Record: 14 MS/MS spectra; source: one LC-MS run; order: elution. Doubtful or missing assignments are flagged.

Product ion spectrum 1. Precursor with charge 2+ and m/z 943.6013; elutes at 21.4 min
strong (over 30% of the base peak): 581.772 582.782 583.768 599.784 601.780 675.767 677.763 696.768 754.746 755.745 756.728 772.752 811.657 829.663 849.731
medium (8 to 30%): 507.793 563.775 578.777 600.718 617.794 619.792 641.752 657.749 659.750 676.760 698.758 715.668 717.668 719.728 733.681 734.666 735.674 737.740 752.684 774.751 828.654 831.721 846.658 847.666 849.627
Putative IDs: unassigned

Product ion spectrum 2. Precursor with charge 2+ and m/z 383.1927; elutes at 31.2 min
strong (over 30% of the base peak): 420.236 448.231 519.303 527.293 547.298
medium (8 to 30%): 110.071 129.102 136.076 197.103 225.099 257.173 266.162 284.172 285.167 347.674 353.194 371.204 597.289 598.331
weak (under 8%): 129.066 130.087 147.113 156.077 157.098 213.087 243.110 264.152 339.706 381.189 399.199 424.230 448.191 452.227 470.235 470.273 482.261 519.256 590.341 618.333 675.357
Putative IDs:
* APDYATK 80%
* something unlisted 20%
Assigned peaks: 129.10 y1-H2O, 130.09 y1-NH3, 136.08 immonium Y, 147.11 y1, 347.67 y6 2+, 482.26 y4, 597.29 y5
Probably co-isolated: RGAYVAGVSHK [z=3] - 284.17 y2, 285.17 b3, 371.20 y3, 448.23 b4, 470.27 y4, 527.29 y5, 547.30 b5, 598.33 y6, 618.33 b6, 675.36 b7

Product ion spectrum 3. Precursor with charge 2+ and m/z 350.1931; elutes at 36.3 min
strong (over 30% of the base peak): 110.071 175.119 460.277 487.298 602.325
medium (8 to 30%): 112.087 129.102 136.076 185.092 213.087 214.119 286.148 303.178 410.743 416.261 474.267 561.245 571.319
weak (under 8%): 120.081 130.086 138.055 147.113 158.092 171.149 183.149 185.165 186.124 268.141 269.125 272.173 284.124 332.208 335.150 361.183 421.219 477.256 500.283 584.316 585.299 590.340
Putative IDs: no peptide assigned

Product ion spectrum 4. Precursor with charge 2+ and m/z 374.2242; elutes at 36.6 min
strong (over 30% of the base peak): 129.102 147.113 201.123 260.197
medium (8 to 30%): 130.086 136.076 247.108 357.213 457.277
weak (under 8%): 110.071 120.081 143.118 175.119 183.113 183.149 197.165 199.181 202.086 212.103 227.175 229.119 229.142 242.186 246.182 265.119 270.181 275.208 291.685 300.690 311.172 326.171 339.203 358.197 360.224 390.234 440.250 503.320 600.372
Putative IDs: none found

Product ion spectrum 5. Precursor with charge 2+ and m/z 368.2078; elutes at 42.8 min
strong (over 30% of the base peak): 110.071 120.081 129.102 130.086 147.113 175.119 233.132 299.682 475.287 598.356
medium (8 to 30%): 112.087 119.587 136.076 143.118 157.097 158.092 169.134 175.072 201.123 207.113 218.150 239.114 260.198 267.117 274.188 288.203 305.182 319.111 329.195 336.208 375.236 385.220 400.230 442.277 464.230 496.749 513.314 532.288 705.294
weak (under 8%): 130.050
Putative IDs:
* M[Oxidation]IGLSAK 85%
* something unlisted 15%
Modified residues: oxidation on M1
Mass error: +1.9 ppm
Assigned peaks: 129.10 y1-H2O, 130.09 y1-NH3, 147.11 y1, 201.12 y2-NH3, 218.15 y2, 233.13 a2, 305.18 y3, 336.21 precursor-CH4SO 2+, 475.29 y5

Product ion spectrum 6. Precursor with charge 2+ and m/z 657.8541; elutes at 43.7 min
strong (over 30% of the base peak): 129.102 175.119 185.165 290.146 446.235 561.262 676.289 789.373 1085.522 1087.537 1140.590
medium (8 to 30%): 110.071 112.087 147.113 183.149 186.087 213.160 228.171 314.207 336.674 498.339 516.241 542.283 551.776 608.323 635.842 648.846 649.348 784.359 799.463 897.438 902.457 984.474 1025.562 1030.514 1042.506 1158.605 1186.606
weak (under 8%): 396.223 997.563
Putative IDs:
* VITSLERPEDR 98%
Modified residues: none
Mass error: -0.2 ppm
Assigned peaks: 112.09 immonium R-NH3, 175.12 y1, 185.17 a2, 213.16 b2, 290.15 y2, 314.21 b3, 336.67 y5 2+, 516.24 y4, 551.78 y9 2+, 608.32 y10 2+, 648.85 precursor-H2O 2+, 649.35 precursor-H2O 2+ 13C, 784.36 y6-NH3, 799.46 b7, 897.44 y7-NH3, 984.47 y8-NH3, 997.56 a9, 1025.56 b9, 1085.52 y9-NH3, 1140.59 b10

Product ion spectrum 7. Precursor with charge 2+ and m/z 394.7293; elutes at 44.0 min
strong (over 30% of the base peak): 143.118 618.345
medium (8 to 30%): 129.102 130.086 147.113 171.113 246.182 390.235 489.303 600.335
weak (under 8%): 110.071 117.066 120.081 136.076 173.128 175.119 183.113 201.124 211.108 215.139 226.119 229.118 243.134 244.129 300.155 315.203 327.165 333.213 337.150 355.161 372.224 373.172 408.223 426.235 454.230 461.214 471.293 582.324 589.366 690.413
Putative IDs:
* GLEVGSVK 95%
Modified residues: none
Mass error: +0.1 ppm
Assigned peaks: 129.10 y1-H2O, 130.09 y1-NH3, 143.12 a2, 147.11 y1, 171.11 b2, 201.12 internal EV-CO, 211.11 internal EV-H2O, 215.14 internal LE-CO, 226.12 internal VGS-H2O, 229.12 internal EV, 243.13 internal LE, 244.13 internal VGS, 246.18 y2, 300.16 b3, 315.20 y3-H2O, 333.21 y3, 372.22 y4-H2O, 373.17 internal EVGS, 390.24 y4, 471.29 y5-H2O, 489.30 y5, 600.34 y6-H2O, 618.35 y6

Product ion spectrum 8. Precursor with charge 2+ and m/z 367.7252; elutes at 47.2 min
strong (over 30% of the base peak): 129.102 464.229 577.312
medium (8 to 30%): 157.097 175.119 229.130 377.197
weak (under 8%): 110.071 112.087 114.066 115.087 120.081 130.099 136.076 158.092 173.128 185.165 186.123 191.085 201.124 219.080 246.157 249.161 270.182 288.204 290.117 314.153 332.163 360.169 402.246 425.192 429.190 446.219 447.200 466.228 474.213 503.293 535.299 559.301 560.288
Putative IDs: not identified

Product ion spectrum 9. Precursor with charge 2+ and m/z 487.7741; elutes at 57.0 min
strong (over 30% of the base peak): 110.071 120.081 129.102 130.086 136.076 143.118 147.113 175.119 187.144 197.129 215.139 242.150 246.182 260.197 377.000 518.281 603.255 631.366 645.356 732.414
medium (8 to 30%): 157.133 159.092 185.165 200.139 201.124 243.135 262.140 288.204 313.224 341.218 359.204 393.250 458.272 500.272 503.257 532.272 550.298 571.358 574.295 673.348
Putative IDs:
* ELTLEELK 90%
Modified residues: none
Mass error: +0.5 ppm
Assigned peaks: 129.10 y1-H2O, 130.09 y1-NH3, 147.11 y1, 215.14 a2, 243.14 b2, 260.20 y2, 500.27 y4-H2O, 518.28 y4, 631.37 y5, 732.41 y6

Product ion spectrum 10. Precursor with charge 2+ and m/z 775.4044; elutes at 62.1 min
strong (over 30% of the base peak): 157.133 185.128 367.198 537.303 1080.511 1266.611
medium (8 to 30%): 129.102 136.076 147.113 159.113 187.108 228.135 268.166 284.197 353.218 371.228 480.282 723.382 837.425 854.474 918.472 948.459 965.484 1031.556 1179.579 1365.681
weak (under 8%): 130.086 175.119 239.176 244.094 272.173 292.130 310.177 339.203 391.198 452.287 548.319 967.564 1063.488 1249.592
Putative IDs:
* AIVSVDQNWGIGYK 99%
Modified residues: none
Mass error: +0.4 ppm
Assigned peaks: 129.10 y1-H2O, 130.09 y1-NH3, 136.08 immonium Y, 147.11 y1, 157.13 a2, 159.11 internal VS-CO, 185.13 b2, 187.11 internal VS, 228.14 internal GIG, 244.09 internal DQ, 284.20 b3, 310.18 y2, 353.22 b4-H2O, 367.20 y3, 371.23 b4, 391.20 internal GIGY, 452.29 b5-H2O, 480.28 y4, 537.30 y5, 723.38 y6, 837.43 y7, 948.46 y8-NH3, 965.48 y8, 1063.49 y9-NH3, 1080.51 y9, 1179.58 y10, 1249.59 y11-NH3, 1266.61 y11, 1365.68 y12

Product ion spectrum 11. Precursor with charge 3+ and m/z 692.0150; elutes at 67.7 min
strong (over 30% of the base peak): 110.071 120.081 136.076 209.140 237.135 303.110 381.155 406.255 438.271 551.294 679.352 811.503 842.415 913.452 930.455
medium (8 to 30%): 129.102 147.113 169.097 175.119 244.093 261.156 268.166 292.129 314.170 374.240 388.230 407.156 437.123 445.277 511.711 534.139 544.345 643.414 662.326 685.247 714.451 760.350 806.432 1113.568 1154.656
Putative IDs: not identified
Part of the spectrum fits: YDQYDFQSLAYQYVNR [z=3] - 175.12 y1, 388.23 y3, 407.16 b3, 551.29 y4, 679.35 y5, 685.25 b5, 842.42 y6, 913.45 y7, 1113.57 y9

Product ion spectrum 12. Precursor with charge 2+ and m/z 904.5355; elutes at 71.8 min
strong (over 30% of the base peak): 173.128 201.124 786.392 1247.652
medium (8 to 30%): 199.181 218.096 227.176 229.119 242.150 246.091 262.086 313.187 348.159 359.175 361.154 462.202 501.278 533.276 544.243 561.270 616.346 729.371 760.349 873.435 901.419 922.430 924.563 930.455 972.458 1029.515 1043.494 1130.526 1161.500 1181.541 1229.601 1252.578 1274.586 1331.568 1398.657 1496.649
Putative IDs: no confident match

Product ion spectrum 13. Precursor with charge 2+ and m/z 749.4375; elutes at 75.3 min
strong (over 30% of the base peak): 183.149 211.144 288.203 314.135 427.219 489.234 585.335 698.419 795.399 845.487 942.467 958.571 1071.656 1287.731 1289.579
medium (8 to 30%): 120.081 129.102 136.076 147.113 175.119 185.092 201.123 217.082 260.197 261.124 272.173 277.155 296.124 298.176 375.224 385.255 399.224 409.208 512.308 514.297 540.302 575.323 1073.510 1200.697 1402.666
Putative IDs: not identified

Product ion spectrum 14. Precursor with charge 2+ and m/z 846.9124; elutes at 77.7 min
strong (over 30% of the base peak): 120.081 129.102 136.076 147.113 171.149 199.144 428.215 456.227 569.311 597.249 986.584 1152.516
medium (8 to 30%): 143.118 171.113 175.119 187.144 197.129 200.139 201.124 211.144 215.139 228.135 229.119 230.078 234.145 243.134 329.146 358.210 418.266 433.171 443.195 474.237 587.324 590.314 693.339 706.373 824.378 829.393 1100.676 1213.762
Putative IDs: unidentified

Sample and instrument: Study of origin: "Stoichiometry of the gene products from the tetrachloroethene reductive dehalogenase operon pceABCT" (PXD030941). Biological source: Dehalobacter restrictus. Digested with trypsin. Spectra were recorded on Orbitrap Exploris 480 using HCD fragmentation.